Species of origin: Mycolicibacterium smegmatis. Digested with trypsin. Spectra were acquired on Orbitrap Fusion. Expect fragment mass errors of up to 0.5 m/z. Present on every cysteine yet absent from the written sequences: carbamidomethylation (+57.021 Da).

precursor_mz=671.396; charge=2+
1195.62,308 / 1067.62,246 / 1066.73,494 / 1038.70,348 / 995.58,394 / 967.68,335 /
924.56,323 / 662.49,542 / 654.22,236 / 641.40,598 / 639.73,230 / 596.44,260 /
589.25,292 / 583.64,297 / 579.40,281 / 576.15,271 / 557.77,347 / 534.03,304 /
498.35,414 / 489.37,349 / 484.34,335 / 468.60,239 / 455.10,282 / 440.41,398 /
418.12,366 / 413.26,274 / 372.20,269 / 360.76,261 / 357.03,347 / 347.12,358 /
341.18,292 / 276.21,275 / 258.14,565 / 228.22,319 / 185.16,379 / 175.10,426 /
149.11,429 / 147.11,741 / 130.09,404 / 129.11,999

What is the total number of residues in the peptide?
The peptide is 12 residues long.

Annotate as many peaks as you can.
147.11 = y1, 276.21 = y2, 347.12 = y3, 418.12 = y4, 489.37 = y5, 641.40 = b5, 924.56 = b8, 995.58 = b9, 1066.73 = b10, 534.03 = b10^2, 1195.62 = b11, 129.11 = y1-H2O, 498.35 = a4 or b9^2, 662.49 = parent-H2O^2, 1067.62 = b10+i

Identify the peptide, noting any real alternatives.
IRKQDVLAAAEK [high]

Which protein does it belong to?
Dihydrolipoamide acetyltransferase component of pyruvate dehydrogenase complex (sucB, I7GD73), residues 301 to 312.

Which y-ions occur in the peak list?
y1, y2, y3, y4 and y5.

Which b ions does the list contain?
b5, b8, b9, b10 and b11.

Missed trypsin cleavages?
2 missed: after R2 and K3.